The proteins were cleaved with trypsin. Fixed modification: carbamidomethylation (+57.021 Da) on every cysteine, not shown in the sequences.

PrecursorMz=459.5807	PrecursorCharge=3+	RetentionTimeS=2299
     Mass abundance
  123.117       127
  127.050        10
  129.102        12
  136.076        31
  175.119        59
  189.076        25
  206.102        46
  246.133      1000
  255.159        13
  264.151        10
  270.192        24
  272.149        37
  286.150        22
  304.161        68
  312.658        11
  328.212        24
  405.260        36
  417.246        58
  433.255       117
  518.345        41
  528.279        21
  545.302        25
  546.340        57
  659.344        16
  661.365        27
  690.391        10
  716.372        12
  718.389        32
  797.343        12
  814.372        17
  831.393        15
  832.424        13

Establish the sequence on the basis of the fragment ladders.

Neutral precursor mass: 1375.720 Da, from m/z 459.5807 at charge 3+.

From the C-terminus, the y series, with water plus one proton (19.018) as its origin:
y1 175.119: +156.101 = R
y2 304.161: +129.042 = E
y3 417.246: +113.085 = L/I
y4 545.302: +128.056 = Q
y5 659.344: +114.042 = N
y6 716.372: +57.028 = G
y7 831.393: +115.021 = possibly D
Gap from the last y ion to MH+: 545.33 = a gap (residues unknown)

Beginning at a proton (1.007), read the b ions from the N-terminus:
b2 270.192: +269.185 = a mass that would fit L/I + R
b3 433.255: +163.063 = Y
b4 546.340: +113.085 = L/I
b5 661.365: +115.025 = possibly D
b6 718.389: +57.024 = G
b7 832.424: +114.035 = N

Partial sequence: <gap 269.185>YL<gap 115.025>GNQLER. Mass does not tell L from I, so L stands for either.

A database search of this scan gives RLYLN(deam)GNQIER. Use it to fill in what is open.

RL accounts for the 269.185 gap (calc. 269.185).
N(deam) accounts for the 115.025 gap (calc. 115.027).
Whole peptide: calculated 1375.721 Da, measured 1375.720.

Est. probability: 99%
Labelled peaks: y1 = 175.119, y2 = 304.161, y3 = 417.246, y4 = 545.302, y5 = 659.344, y6 = 716.372, y7 = 831.393, b2 = 270.192, b3 = 433.255, b4 = 546.340, b5 = 661.365, b6 = 718.389, b7 = 832.424, y2-H2O = 286.150, y4-NH3 = 528.279, y4-H2O++ = 264.151, y7-NH3 = 814.372, a3 = 405.260, a4 = 518.345, a6 = 690.391, imm. Y = 136.076